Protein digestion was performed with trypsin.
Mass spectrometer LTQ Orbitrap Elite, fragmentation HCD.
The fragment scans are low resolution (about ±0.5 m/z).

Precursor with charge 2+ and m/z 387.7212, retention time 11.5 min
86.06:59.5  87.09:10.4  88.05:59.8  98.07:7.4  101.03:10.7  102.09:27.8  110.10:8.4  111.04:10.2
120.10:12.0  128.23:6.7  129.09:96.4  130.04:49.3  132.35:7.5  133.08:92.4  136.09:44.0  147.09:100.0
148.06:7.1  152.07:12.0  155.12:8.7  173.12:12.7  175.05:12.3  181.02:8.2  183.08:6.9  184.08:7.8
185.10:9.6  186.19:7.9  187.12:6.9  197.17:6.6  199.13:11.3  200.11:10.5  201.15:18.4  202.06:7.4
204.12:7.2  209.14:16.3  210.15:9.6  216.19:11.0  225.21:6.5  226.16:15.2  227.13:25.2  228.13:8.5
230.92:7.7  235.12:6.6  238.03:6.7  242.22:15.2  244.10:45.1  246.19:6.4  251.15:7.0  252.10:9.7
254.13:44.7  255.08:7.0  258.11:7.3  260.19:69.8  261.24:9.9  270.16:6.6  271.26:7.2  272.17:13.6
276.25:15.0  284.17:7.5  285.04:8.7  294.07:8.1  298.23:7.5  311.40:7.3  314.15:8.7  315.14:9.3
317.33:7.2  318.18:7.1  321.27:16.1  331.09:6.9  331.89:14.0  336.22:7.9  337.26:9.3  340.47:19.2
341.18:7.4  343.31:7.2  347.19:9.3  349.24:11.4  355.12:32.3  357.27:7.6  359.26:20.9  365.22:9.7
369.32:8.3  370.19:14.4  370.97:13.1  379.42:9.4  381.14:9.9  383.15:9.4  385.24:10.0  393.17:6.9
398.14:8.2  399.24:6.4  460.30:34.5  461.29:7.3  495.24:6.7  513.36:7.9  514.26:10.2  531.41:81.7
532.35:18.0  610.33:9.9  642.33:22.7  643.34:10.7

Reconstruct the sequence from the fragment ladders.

The 2+ precursor at m/z 387.7212 corresponds to a neutral mass of 773.428 Da.

We read the y series from the C-terminus, starting from water plus a proton (19.018):
y1 147.09: +128.07 = K/Q
y2 260.19: +113.10 = L/I
y3 359.26: +99.07 = V
y4 460.30: +101.04 = T
y5 531.41: +71.11 = A
Last y ion to MH+: 243.03 = tentatively D + K/Q, or E + N, or G + W, or R + S, order unknown

Starting from a proton (1.007), the b series reads from the N-terminus:
b2 244.10: +243.09 = tentatively D + K/Q, or E + N, or G + W, or R + S, order unknown
b3 315.14: +71.04 = A

Result: <gap 243.09>ATVL(K/Q), incomplete where a mass is shown. L stands for leucine or isoleucine, which have the same mass.

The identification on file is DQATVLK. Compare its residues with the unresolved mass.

Gap 243.09 -> DQ (243.086)
Calculated mass 773.428 Da; observed 773.428 Da.

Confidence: very strong
Explained peaks:
86.06  immonium L/I
88.05  a1
129.09  y1-H2O
147.09  y1
216.19  a2
226.16  b2-H2O
227.13  b2-NH3
242.22  y2-H2O
244.10  b2
260.19  y2
315.14  b3
359.26  y3
398.14  b4-H2O
460.30  y4
461.29  y4 isotope
513.36  y5-H2O
531.41  y5
532.35  y5 isotope
610.33  b6-H2O
642.33  y6-NH3
643.34  y6-NH3 isotope